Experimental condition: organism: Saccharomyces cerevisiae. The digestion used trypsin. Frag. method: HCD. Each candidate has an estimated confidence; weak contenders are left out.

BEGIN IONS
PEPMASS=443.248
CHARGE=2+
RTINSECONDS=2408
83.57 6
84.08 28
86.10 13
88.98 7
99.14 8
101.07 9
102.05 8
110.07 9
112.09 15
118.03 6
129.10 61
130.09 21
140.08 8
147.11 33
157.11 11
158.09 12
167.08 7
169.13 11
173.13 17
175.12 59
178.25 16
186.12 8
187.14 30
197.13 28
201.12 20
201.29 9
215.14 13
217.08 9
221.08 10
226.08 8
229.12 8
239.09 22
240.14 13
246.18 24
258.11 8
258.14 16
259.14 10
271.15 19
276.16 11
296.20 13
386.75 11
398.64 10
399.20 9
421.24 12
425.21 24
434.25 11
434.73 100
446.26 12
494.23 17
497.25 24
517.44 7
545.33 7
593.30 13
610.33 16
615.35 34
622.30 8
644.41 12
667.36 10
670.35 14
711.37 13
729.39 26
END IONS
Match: RNPELTR
Match probability: 98%
Modified residues: none
Elemental formula: C36H64N14O12
Monoisotopic mass: 884.4828 Da
Share of listed intensity explained: 36%
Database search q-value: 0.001
Residues whose order the peaks leave open: P3-E4
Fragment annotation:
  175.12 y1+
  615.35 y5+
  729.39 y6+
  271.15 b2+
  497.25 b4+
  610.33 b5+
  157.11 y1-H2O+
  158.09 y1-NH3+
  259.14 y2-NH3+
  593.30 b5-NH3+
  434.25 precursor-H2O++
  434.73 precursor-NH3++
  86.10 L/I immonium
  102.05 E immonium
  112.09 R-NH3 immonium